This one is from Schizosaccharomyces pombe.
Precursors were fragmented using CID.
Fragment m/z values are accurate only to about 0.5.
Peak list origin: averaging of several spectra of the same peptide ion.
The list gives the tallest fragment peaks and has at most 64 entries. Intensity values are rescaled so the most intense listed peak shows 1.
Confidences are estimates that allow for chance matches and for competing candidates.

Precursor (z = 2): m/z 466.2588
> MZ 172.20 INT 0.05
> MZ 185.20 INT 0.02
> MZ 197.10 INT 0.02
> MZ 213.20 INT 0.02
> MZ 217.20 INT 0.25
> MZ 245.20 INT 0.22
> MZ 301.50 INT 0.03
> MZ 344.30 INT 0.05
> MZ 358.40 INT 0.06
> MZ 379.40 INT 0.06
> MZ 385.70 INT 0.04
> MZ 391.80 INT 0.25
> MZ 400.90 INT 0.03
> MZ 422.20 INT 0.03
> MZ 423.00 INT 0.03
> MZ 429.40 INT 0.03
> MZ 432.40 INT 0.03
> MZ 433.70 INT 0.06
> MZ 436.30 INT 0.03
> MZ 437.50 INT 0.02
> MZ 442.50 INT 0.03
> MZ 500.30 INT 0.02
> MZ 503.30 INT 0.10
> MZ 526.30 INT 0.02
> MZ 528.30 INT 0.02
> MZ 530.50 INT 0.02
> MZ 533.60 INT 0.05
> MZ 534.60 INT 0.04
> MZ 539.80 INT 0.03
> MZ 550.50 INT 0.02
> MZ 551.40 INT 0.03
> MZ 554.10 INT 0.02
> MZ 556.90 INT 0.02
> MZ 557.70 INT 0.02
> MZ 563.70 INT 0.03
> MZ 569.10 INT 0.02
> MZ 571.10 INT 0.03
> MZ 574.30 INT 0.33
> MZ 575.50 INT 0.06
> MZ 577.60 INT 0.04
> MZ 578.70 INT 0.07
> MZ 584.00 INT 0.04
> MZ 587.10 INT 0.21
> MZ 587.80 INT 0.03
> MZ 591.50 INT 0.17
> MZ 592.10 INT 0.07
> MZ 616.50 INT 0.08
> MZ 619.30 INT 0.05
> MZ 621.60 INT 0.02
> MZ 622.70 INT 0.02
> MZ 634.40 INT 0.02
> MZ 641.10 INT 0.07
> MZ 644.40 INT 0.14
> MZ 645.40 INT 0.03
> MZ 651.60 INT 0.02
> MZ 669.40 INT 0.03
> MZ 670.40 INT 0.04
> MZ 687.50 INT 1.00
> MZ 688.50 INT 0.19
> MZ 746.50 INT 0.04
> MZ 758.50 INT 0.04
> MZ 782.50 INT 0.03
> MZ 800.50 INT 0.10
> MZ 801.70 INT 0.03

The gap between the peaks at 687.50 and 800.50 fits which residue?
Gap: 113.00 | Match: leucine or isoleucine (L/I) | Residue mass: 113.08

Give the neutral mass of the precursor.
930.503 Da = 2 × (m/z − 1.00728).

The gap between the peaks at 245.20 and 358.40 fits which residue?
The interval measures 113.20 and matches leucine or isoleucine (L/I), residue mass 113.08.

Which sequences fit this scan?
1) MLIAAMGPK (confidence 99%)

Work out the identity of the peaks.
217.20 = a2 | 245.20 = b2 | 358.40 = b3 | 429.40 = b4 | 432.40 = y4 | 500.30 = b5 | 503.30 = y5 | 574.30 = y6 | 687.50 = y7 | 800.50 = y8